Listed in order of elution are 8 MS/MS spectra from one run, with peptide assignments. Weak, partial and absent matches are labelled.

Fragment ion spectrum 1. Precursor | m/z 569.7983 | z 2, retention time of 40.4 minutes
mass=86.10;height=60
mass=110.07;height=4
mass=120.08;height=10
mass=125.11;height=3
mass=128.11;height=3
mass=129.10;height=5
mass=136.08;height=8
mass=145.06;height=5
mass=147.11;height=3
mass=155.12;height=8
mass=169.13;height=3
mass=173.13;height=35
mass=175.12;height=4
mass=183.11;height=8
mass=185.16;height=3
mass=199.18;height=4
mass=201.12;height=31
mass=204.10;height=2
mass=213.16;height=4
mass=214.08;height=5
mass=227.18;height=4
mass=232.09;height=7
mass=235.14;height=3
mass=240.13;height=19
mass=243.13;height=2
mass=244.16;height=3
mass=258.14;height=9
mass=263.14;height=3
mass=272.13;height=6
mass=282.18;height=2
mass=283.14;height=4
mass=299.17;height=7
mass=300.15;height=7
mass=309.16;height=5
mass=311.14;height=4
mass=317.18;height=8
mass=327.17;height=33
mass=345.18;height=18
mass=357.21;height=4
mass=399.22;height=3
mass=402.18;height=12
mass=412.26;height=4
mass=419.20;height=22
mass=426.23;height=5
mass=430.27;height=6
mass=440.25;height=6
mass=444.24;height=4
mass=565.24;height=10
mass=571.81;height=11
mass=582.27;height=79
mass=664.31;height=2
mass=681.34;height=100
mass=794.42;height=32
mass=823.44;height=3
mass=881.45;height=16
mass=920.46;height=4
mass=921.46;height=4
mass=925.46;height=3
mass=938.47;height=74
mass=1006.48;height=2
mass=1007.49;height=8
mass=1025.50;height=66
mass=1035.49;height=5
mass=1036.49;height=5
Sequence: LSGSIVYFN(-17.03)R (75%)
Interpreted peaks: 681.34 = y5 | 582.27 = y4 | 938.47 = y8 | 1025.50 = y9 | 86.10 = L/I immonium | 173.13 = a2 | 327.17 = b4-H2O | 794.42 = y6 | 201.12 = b2 | 419.20 = y3 | 240.13 = b3-H2O | 345.18 = b4 | 881.45 = y7 | 402.18 = y3-NH3 | 120.08 = F immonium | 565.24 = y4-NH3 | 258.14 = b3 | 136.08 = Y immonium | 317.18 = a4 | 1007.49 = y9-H2O | 183.11 = b2-H2O | 232.09 = SGS internal | 272.13 = y2 | 440.25 = b5-H2O | 214.08 = SGS-H2O internal | 145.06 = SG internal | 283.14 = YF-CO internal | 175.12 = y1 | 311.14 = YF internal | 357.21 = GSIV internal | 920.46 = y8-H2O | 213.16 = IV internal | 235.14 = VY-CO internal | 185.16 = IV-CO internal | 263.14 = VY internal | 664.31 = y5-NH3

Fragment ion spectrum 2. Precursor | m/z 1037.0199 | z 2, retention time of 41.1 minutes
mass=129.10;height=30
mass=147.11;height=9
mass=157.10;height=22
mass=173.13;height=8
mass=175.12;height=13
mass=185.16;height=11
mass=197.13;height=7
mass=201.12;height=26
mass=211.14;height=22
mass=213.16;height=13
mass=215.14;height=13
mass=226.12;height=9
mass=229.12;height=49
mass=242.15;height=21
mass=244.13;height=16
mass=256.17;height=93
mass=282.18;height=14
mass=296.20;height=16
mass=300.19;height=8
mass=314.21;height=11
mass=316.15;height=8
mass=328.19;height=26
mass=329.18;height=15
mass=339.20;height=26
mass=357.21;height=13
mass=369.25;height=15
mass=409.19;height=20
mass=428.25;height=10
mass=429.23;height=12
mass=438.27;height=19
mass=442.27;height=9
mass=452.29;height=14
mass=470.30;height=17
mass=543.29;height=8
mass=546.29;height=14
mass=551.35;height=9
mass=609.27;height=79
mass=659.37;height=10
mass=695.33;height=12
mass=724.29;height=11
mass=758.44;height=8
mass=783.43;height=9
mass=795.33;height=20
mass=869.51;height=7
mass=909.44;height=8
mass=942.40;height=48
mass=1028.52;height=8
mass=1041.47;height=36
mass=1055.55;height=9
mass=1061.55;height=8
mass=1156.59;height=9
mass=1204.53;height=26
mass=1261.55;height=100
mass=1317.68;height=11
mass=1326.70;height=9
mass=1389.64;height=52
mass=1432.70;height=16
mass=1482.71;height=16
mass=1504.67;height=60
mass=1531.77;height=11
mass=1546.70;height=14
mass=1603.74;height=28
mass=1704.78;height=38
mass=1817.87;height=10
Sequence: GVVITVDKGYVFADAEAM(+31.99)R (90%)
Interpreted peaks: 1261.55 = y11 | 256.17 = b3 | 609.27 = y5 | 1504.67 = y13 | 1389.64 = y12 | 942.40 = y8 | 1704.78 = y15 | 1041.47 = y9 | 129.10 = a2 | 1603.74 = y14 | 1204.53 = y10 | 201.12 = TV internal | 157.10 = b2 | 795.33 = y7 | 409.19 = y3 | 470.30 = b5 | 244.13 = DK internal | 296.20 = VIT-H2O internal | 369.25 = b4 | 452.29 = b5-H2O | 215.14 = IT internal | 175.12 = y1 | 213.16 = VI internal | 695.33 = y12^2 | 429.23 = ITVD internal | 724.29 = y6 | 185.16 = VI-CO internal | 314.21 = VIT internal | 1817.87 = y16 | 551.35 = b6-H2O | 173.13 = TV-CO internal | 909.44 = y16^2 | 316.15 = TVD internal | 869.51 = b9 | 197.13 = IT-H2O internal

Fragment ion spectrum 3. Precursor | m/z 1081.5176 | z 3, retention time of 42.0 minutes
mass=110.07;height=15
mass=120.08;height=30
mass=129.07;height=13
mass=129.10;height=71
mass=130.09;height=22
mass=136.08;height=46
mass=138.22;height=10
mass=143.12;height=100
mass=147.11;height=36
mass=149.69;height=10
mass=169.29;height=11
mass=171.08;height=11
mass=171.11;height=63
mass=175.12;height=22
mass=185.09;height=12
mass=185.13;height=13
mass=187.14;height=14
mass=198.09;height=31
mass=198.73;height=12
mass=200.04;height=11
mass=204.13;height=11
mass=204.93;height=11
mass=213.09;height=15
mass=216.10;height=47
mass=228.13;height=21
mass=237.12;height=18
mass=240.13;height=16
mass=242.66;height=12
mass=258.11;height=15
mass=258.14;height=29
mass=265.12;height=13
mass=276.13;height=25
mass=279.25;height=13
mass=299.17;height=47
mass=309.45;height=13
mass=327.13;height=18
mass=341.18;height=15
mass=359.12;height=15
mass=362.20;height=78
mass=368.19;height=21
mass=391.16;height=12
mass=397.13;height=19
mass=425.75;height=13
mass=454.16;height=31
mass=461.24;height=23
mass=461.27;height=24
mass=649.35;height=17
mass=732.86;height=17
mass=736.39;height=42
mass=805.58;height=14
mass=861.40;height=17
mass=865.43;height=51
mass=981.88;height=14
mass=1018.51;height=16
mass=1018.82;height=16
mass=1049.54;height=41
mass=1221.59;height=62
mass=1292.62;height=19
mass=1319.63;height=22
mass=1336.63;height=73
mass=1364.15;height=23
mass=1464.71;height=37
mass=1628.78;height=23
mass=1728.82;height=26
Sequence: AVQSESGFQTTYTLTYKN(+0.98)GDAIESSTVSQK at M+1 (90%)
Interpreted peaks: 143.12 = a2 | 362.20 = y3 | 1336.63 = y13 | 129.10 = y1-H2O | 171.11 = b2 | 1221.59 = y12 | 865.43 = y8 | 299.17 = b3 | 216.10 = QS internal | 136.08 = Y immonium | 736.39 = y7 | 1049.54 = y10 | 1464.71 = y14 | 147.11 = y1 | 198.09 = QS-H2O internal | 120.08 = F immonium | 258.14 = y2-NH3 | 1728.82 = y16 | 276.13 = FQ internal | 461.27 = y4 | 1364.15 = y25^2 | 130.09 = y1-NH3 | 368.19 = b4-H2O | 228.13 = VQ internal | 237.12 = TY-CO internal | 732.86 = y14^2 | 649.35 = y6 | 359.12 = N(+0.98)GDA internal | 265.12 = TY internal | 185.13 = AI internal

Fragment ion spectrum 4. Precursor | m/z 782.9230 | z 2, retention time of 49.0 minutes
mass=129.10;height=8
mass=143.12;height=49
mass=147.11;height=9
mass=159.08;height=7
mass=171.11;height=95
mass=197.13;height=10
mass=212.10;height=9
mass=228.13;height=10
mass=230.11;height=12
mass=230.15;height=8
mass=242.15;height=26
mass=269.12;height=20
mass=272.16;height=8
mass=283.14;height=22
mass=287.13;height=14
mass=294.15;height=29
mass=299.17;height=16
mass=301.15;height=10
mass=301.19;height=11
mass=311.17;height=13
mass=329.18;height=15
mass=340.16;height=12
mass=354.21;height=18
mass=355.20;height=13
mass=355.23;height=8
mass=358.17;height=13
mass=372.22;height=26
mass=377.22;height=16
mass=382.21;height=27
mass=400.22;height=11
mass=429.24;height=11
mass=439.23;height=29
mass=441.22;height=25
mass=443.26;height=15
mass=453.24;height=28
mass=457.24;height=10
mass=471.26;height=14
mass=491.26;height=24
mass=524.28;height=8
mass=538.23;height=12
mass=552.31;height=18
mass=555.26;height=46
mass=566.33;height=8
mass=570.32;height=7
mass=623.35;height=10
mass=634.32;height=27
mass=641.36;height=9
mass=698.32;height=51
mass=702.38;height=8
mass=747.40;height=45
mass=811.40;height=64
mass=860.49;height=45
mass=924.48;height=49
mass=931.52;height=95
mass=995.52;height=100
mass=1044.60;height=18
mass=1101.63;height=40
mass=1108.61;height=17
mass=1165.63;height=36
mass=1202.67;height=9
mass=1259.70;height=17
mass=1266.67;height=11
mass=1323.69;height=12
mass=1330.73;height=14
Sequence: VAAGTGIALLE(+14.02)NFM(+15.99)K (90%)
Interpreted peaks: 995.52 = y8 | 171.11 = b2 | 931.52 = y8-CH4SO | 811.40 = y6 | 698.32 = y5 | 143.12 = a2 | 924.48 = y7 | 555.26 = y4 | 747.40 = y6-CH4SO | 860.49 = y7-CH4SO | 1101.63 = y10-CH4SO | 1165.63 = y10 | 294.15 = y2 | 439.23 = b6-H2O | 634.32 = y5-CH4SO | 382.21 = b5-H2O | 372.22 = a5 | 242.15 = b3 | 441.22 = y3 | 491.26 = y4-CH4SO | 552.31 = b7-H2O | 1044.60 = y9-CH4SO | 1259.70 = y12-CH4SO | 1108.61 = y9 | 299.17 = b4 | 377.22 = y3-CH4SO | 329.18 = GTGI internal | 1330.73 = y13-CH4SO | 287.13 = AGTG internal | 1323.69 = y12 | 230.11 = AGT internal | 538.23 = y4-NH3 | 400.22 = b5 | 1266.67 = y11 | 429.24 = a6 | 623.35 = b8-H2O | 457.24 = b6 | 301.15 = AAGT internal | 1202.67 = y11-CH4SO | 641.36 = b8 | 147.11 = y1 | 212.10 = AGT-H2O internal | 129.10 = y1-H2O | 230.15 = y2-CH4SO | 355.23 = GIAL internal | 272.16 = TGI internal | 159.08 = GT internal | 570.32 = b7

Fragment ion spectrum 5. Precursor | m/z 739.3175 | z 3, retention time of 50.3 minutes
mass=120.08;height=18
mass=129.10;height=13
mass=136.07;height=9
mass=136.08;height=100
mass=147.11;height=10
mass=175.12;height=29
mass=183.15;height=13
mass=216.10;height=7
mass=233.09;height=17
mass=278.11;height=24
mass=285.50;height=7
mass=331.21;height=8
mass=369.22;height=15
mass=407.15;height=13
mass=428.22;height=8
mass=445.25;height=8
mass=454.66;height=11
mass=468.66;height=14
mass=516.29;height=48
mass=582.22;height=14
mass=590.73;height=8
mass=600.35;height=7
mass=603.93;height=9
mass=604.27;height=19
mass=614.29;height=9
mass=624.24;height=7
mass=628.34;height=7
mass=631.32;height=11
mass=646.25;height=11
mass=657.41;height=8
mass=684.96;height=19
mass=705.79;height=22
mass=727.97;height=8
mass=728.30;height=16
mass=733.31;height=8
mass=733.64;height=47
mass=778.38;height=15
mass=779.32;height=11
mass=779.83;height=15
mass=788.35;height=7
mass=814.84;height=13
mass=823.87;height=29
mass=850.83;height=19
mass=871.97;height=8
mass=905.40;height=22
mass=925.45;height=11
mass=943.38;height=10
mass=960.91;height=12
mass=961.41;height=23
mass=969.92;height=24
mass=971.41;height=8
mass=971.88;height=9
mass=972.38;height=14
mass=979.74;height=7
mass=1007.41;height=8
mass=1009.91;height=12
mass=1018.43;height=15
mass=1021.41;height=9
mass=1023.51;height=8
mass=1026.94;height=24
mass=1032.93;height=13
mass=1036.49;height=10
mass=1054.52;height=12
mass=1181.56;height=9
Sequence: YNEYAQEVQQFFDANGVR with a calcium ion in place of two protons (+37.947 Da) (unlocalised) (90%)
Interpreted peaks: 136.08 = Y immonium | 516.29 = y5 | 733.64 = prec-NH3^3 | 175.12 = y1 | 823.87 = y14^2 | 1026.94 = y17^2 | 969.92 = y16^2 | 278.11 = b2 | 961.41 = y16-NH3^2 | 905.40 = y15^2 | 604.27 = y15^3 13C | 684.96 = y17^3 | 120.08 = F immonium | 778.38 = y7 | 1018.43 = y17-NH3^2 | 779.83 = y13-NH3^2 | 407.15 = b3 | 960.91 = y16-H2O^2 | 925.45 = y8 | 631.32 = y6 | 1036.49 = y9-NH3 | 603.93 = y15^3 | 614.29 = y6-NH3 | 331.21 = y3 | 428.22 = y4-NH3 | 445.25 = y4 | 733.31 = prec-H2O^3 | 788.35 = y13^2

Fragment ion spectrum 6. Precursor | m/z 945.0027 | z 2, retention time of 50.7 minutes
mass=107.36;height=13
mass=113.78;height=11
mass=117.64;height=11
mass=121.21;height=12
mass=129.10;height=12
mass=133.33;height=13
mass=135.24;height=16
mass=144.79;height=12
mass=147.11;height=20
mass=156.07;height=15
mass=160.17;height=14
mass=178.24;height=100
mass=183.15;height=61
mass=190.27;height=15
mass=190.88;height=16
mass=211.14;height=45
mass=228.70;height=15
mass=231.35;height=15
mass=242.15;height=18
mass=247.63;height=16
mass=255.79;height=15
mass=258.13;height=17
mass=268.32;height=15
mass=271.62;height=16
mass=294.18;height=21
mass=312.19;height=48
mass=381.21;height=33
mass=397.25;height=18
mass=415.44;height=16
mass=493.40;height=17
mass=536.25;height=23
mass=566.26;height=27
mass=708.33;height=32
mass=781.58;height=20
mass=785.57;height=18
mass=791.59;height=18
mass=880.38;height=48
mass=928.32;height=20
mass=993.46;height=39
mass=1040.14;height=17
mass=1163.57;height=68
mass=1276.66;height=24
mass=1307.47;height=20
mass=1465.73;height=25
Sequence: LTPITSIGIIGDAAGGW(+3.99)DK (35%)
Interpreted peaks: 1163.57 = y12 | 880.38 = y9 | 312.19 = b3 | 993.46 = y10 | 708.33 = y7 | 566.26 = y5 | 1276.66 = y13 | 294.18 = b3-H2O | 147.11 = y1 | 129.10 = y1-H2O

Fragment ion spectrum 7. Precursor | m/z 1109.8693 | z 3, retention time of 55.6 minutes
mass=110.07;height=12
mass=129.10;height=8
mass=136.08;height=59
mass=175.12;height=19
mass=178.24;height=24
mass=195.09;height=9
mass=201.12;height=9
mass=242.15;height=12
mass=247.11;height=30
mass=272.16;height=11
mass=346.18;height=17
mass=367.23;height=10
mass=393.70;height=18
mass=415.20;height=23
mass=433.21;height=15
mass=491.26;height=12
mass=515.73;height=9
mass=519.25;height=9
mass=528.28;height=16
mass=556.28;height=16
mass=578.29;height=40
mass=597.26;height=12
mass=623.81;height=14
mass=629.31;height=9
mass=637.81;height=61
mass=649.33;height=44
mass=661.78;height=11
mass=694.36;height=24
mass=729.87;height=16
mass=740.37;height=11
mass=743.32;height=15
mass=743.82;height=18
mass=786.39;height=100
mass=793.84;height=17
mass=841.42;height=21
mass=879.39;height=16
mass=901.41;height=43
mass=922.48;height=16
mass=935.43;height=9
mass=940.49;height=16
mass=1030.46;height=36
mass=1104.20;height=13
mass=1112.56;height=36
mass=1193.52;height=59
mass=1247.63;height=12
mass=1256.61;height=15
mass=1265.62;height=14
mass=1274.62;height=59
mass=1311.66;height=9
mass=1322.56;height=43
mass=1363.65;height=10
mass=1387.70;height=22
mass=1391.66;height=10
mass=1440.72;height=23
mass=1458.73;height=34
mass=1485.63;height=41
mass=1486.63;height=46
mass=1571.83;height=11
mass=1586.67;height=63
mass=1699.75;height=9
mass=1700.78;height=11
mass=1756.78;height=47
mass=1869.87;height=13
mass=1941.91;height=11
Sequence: (+42.01)-FGVSLGHTVGNYLALGLTYEYEDHASTNTR (70%)
Interpreted peaks: 786.39 = y7 | 1586.67 = y13 | 637.81 = b12^2 | 1274.62 = b12 | 136.08 = Y immonium | 1193.52 = y10 | 1756.78 = y15 | 1486.63 = y12 13C | 649.33 = y6 | 901.41 = y8 | 1322.56 = y11 | 1485.63 = y12 | 578.29 = y5 | 1030.46 = y9 | 1458.73 = b14 | 247.11 = b2 | 694.36 = b13^2 | 415.20 = b4-H2O | 1440.72 = b14-H2O | 1387.70 = b13 | 841.42 = b8 | 175.12 = y1 | 393.70 = y7^2 | 743.82 = y12^2 13C | 346.18 = b3 | 793.84 = y13^2 | 940.49 = b9 | 528.28 = b5-H2O | 922.48 = b9-H2O | 556.28 = b11^2 | 729.87 = b14^2 | 433.21 = b4 | 1256.61 = b12-H2O | 743.32 = y12^2 | 1104.20 = prec-NH3^3 | 1869.87 = y16 | 491.26 = y4 | 242.15 = ALG internal | 597.26 = y10^2 | 110.07 = H immonium | 1571.83 = b15 | 740.37 = b7 | 272.16 = GLT internal | 661.78 = y11^2 | 1391.66 = y25^2 | 1699.75 = y14 | 935.43 = y16^2 | 515.73 = y9^2 | 195.09 = GH internal | 201.12 = SL internal

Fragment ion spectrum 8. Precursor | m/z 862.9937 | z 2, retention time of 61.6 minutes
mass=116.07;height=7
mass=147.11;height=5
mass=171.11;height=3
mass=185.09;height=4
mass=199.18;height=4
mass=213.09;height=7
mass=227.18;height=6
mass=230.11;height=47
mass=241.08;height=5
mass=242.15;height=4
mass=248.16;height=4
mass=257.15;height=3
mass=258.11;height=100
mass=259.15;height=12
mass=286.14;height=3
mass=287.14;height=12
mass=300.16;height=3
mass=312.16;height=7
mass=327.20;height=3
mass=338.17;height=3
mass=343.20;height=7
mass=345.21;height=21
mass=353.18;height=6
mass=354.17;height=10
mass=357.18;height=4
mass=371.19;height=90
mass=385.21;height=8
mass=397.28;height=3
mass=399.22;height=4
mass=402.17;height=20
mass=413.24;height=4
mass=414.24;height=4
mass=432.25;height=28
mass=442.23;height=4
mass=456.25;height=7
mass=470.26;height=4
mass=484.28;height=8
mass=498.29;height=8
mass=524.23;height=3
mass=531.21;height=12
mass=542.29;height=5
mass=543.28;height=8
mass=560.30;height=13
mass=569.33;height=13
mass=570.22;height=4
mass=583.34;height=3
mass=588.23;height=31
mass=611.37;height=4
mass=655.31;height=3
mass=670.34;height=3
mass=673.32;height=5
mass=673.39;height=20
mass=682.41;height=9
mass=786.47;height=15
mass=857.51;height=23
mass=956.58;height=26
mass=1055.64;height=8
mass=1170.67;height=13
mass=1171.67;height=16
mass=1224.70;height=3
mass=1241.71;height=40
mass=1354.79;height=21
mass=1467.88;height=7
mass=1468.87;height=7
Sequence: NE(+14.02)LIADVVALLQSPTK (90%)
Interpreted peaks: 258.11 = b2 | 371.19 = b3 | 230.11 = a2 | 1241.71 = y12 | 432.25 = y4 | 956.58 = y9 | 857.51 = y8 | 345.21 = y3 | 1354.79 = y13 | 673.39 = y6 | 1171.67 = y11 13C | 786.47 = y7 | 1170.67 = y11 | 560.30 = y5 | 354.17 = b3-NH3 | 1055.64 = y10 | 385.21 = ADVV internal | 484.28 = b4 | 543.28 = y5-NH3 | 1468.87 = y14 13C | 343.20 = a3 | 1467.88 = y14 | 353.18 = b3-H2O | 227.18 = LI internal | 542.29 = y5-H2O | 147.11 = y1 | 241.08 = b2-NH3 | 399.22 = IADV internal | 248.16 = y2 | 414.24 = y4-H2O | 413.24 = LIAD internal | 185.09 = SP internal | 199.18 = LI-CO internal | 242.15 = LQ internal | 300.16 = IAD internal | 286.14 = ADV internal | 257.15 = E(+14.02)L internal | 670.34 = b6 | 327.20 = y3-H2O | 397.28 = VALL internal | 171.11 = VA internal

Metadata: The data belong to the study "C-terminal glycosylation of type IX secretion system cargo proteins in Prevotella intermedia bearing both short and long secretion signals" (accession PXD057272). Material from Prevotella intermedia ATCC 25611 = DSM 20706 was analysed. Sample details: strain: ATCC 25611; medium: brain-heart infusion and tryptic soy broth with hemin, vitamin K and cysteine; time: 24 h growth. Digest: trypsin. Tandem mass spectra were obtained on Orbitrap Fusion Lumos.